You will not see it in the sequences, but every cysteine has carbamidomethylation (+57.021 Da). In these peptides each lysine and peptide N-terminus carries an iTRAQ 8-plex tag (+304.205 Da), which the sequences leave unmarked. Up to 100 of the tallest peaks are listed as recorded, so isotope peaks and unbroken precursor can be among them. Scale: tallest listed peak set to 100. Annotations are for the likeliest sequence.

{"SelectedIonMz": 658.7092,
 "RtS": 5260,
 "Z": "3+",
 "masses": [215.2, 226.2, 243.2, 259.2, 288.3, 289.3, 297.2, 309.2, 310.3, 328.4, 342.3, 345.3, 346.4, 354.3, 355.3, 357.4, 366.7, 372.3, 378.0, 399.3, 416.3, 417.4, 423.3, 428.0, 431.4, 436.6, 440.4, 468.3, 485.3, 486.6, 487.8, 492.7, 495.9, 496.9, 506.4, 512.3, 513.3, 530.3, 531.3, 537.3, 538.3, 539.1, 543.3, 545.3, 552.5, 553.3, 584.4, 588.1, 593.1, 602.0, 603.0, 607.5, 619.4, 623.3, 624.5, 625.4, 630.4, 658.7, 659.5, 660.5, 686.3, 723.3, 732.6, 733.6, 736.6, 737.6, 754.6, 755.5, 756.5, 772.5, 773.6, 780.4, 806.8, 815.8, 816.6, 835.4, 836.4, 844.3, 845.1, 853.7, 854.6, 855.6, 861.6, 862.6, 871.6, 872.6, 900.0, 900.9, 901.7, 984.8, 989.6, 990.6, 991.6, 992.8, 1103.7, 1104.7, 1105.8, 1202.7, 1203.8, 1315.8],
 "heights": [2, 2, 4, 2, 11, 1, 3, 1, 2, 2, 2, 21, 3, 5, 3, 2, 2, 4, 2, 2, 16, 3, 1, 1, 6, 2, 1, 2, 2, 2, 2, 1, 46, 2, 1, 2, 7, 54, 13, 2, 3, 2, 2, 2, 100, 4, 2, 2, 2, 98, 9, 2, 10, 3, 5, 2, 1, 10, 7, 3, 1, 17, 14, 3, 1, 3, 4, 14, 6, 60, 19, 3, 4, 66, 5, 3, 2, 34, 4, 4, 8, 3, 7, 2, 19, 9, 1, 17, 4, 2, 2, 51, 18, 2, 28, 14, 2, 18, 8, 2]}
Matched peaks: 288.3 y2 | 345.3 y3 | 416.3 y4 | 530.3 y5 | 772.5 y7 | 871.6 y8 | 619.4 b3 | 732.6 b4 | 861.6 b5 | 990.6 b6 | 495.9 b6 2+ | 1103.7 b7 | 552.5 b7 2+ | 1202.7 b8 | 602.0 b8 2+ | 1315.8 b9 | 723.3 b10 2+ | 815.8 b12 2+ | 844.3 b13 2+ | 900.9 b14 2+ | 513.3 y5-NH3 | 755.5 y7-NH3 | 417.4 y4 13C | 531.3 y5 13C | 733.6 b4 13C | 756.5 y7-NH3 13C | 773.6 y7 13C | 862.6 b5 13C | 872.6 y8 13C | 991.6 b6 13C | 1104.7 b7 13C | 1203.8 b8 13C
Suggested sequence: SNLLEELVLENAGLR
How sure: 99%
Competing matches: n/a
Mods: only the fixed ones | Calculated monoisotopic mass: 1973.1100 Da | Error: -2.1 ppm | Intensity explained: 81% | Backbone bonds with an ion: 12 of 14 | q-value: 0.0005 | Source protein: Capping protein regulator and myosin 1 linker 1 (Carmil1, A0A8I6A2B1) | Residues: 245-259

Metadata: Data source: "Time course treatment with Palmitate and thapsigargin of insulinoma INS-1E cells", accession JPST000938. In terms of species, the sample is from Rattus rattus. Sample details: material: INS-1E insulinoma cells; strain: INS-1E. Protease used: trypsin. Tandem mass spectra were obtained on LTQ Orbitrap Velos by means of CID fragmentation. Fragment tolerance: 0.5 m/z.